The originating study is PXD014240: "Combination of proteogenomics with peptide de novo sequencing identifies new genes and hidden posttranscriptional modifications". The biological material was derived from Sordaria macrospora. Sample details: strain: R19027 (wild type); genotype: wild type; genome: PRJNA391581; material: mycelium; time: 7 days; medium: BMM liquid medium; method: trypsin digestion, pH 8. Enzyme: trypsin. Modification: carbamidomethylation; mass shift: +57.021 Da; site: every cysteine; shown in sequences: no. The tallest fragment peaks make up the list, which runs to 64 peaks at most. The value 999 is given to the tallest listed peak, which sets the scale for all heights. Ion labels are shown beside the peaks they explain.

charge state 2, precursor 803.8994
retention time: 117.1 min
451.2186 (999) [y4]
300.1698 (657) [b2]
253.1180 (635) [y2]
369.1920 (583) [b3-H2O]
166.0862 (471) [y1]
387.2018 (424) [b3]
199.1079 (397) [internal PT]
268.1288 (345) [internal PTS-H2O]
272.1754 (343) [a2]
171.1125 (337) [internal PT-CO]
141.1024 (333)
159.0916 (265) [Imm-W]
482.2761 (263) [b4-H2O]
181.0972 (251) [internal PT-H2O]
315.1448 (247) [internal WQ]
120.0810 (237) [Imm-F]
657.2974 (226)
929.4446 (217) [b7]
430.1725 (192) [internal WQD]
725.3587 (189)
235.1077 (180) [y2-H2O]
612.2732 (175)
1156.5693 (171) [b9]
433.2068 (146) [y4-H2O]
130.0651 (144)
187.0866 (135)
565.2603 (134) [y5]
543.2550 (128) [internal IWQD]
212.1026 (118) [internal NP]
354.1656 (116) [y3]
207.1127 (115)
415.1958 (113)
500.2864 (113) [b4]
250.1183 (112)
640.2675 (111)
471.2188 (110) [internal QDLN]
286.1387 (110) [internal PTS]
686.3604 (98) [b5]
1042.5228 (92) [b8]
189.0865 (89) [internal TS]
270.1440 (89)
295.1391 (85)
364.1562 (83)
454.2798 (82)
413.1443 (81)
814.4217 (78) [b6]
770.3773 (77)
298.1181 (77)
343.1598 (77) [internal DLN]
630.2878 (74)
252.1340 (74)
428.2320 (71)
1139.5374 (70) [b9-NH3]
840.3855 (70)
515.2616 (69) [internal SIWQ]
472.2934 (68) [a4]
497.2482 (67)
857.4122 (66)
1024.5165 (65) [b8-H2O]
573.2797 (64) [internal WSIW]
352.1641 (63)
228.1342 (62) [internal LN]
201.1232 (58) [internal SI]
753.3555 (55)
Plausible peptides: {"LWSIWQDLNPTSF": "99%"}
Mods: none
Precursor mass error: +0.9 ppm
Bonds covered: 11 of 12
Protein's organism: Sordaria macrospora
Measured neutral mass: 1605.784 Da
Termini: one end was not made by the enzyme
Order taken from the database: L1-W2